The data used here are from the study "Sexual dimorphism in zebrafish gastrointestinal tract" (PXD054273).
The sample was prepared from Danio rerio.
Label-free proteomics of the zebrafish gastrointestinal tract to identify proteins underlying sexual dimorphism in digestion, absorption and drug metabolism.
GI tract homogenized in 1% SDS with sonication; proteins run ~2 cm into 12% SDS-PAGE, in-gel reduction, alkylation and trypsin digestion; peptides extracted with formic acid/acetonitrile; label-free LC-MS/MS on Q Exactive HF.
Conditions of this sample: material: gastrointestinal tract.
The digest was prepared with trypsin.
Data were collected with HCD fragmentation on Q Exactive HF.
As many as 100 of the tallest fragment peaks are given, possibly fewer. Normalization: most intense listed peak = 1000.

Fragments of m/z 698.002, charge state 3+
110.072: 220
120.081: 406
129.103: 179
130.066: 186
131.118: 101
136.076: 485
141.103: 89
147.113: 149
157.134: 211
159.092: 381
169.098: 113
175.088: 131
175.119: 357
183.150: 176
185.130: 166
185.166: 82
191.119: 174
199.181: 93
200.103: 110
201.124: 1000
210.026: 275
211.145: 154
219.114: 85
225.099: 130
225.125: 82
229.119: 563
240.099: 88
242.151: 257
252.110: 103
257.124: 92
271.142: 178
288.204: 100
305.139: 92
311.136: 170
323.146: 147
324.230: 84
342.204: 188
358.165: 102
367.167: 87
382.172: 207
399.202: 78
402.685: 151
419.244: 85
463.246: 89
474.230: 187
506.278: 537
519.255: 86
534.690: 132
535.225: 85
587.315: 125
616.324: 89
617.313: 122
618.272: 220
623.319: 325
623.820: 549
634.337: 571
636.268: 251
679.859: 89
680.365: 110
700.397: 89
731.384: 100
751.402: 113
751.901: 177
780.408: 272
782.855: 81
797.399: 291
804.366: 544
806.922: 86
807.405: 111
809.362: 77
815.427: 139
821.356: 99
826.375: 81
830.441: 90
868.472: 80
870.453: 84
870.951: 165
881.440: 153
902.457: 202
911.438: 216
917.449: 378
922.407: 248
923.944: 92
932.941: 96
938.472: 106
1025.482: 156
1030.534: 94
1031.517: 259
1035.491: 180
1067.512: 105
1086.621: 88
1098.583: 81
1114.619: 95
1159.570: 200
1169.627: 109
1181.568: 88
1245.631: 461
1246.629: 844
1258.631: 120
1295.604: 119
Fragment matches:
immonium H: 110.072
immonium Y: 136.076
immonium W: 159.092
y1: 175.119
a2: 201.124
b2: 229.119
y2: 288.204
b3: 342.204
y6^2: 399.202
y3: 419.244
y4: 506.278
y5-H2O: 616.324
y5-NH3: 617.313
y5: 634.337
y12^2: 782.855
y6: 797.399
y13^2: 826.375
b8: 881.440
y7: 911.438
y15-NH3^2: 923.944
y8: 1025.482
b9: 1067.512
b10: 1181.568
b11: 1295.604
Suggested sequence: DLLVSHDTWNNYQSMLR, 0.99
Explained intensity: 32%
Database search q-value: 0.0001
Neutral mass: 2090.984 Da